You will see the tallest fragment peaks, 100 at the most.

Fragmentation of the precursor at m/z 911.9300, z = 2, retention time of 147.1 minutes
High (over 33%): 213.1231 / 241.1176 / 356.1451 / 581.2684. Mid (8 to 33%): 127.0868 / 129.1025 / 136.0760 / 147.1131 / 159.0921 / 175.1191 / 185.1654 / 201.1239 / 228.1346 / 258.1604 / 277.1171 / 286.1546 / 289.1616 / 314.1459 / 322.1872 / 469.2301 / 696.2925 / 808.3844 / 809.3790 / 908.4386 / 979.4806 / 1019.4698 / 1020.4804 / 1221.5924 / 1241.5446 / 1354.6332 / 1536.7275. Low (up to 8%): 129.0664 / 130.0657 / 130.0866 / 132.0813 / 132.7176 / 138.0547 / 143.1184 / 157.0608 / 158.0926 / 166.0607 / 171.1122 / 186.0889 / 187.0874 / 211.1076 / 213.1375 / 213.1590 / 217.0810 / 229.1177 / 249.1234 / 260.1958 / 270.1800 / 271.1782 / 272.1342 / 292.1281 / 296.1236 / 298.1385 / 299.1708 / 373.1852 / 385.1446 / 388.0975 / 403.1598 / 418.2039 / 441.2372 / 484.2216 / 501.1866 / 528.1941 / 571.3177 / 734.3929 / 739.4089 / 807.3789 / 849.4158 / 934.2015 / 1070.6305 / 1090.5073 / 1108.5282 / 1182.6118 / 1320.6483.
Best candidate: VWSEVNQAVLDYENR selected as M+1 (90%)
PTMs: none
Matched intensity: 37%
From protein: Glucose-induced degradation protein 8 homolog (GID8, Q9NWU2)
Position in protein: 172-186
Species: Homo sapiens
Fragment ions: immonium Y = 136.0760; y1-NH3 = 158.0926; immonium W = 159.0921; y1 = 175.1191; a2 = 258.1604; y2-NH3 = 272.1342; b2 = 286.1546; y2 = 289.1616; int. QAV = 299.1708; int. NQA = 314.1459; b3 = 373.1852; int. WSE = 403.1598; y3 = 418.2039; b4-H2O = 484.2216; y4 = 581.2684; y5 = 696.2925; y6 = 809.3790; y7 = 908.4386; y8 = 979.4806; y9-NH3 = 1090.5073; y10 = 1221.5924; y11 = 1320.6483; y13 = 1536.7275

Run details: The biological material was derived from Homo sapiens. Conditions of this sample: material: colon mucosa biopsy (sigmoid); clinical group: ulcerative colitis (non-inflamed tissue); method: nanoLC C18, Q Exactive Plus, positive DDA, label-free. The proteins underwent trypsin digestion. Note that fragmentation was by HCD.